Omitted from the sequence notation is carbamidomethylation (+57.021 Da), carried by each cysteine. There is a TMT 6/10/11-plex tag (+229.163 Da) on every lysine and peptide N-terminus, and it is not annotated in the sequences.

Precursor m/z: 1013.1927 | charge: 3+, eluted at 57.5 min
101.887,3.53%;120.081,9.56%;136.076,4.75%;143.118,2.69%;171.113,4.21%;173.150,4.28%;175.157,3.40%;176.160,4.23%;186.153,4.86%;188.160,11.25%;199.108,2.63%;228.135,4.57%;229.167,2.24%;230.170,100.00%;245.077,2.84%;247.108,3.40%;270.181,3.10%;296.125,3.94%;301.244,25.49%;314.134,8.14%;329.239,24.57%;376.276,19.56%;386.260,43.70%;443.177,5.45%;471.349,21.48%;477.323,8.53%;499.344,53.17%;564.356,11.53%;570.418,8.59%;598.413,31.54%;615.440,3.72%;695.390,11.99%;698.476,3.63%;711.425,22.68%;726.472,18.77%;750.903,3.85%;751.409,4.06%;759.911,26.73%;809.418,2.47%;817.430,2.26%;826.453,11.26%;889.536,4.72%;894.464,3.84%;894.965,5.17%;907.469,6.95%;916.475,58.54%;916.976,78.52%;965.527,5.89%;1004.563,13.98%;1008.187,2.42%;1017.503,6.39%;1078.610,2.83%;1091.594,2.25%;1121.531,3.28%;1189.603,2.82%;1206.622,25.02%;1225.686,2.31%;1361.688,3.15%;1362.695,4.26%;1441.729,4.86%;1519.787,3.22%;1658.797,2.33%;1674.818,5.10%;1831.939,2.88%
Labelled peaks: 376.276: y1; 477.323: y2; 564.356: y3; 711.425: y4; 826.453: y5; 695.390: y9²⁺; 759.911: y10²⁺; 817.430: y11²⁺; 1831.939: y13; 916.475: y13²⁺; 1017.503: y15²⁺; 329.239: b1; 386.260: b2; 499.344: b3; 598.413: b4; 726.472: b5; 889.536: b6; 1004.563: b7; 1091.594: b8; 1206.622: b9; 809.418: y5-NH3; 965.527: y6-NH3; 1078.610: y7-NH3; 1225.686: y8-NH3; 750.903: y10-H2O²⁺; 907.469: y13-H2O²⁺; 1189.603: b9-NH3; 301.244: a1; 471.349: a3; 570.418: a4; 698.476: a5; 143.118: int GL-CO; 171.113: int GL; 199.108: int PT; 228.135: int VQ; 245.077: int DE; 270.181: int GLV; 296.125: int DPT-H2O; 314.134: int DPT; 443.177: int PTDE; 120.081: imm(F); 136.076: imm(Y); 230.170: tag ion; 751.409: y10-H2O²⁺ isotope; 916.976: y13²⁺ isotope
Sequences that fit:
  VGLVQYN[Deamidated]SDPTDEFFLRDFSTK (0.99)
PTMs: deamidation on N7
Calculated monoisotopic mass: 3036.5486 Da
Precursor mass error: +2.5 ppm

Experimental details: Sampled organism(s): Mus musculus. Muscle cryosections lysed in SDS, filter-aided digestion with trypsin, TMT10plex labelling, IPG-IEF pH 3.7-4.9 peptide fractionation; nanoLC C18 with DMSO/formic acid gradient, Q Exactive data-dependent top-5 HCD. Cleavage enzyme: trypsin. The peptide ions were fragmented by HCD; the mass spectrometer was Q Exactive.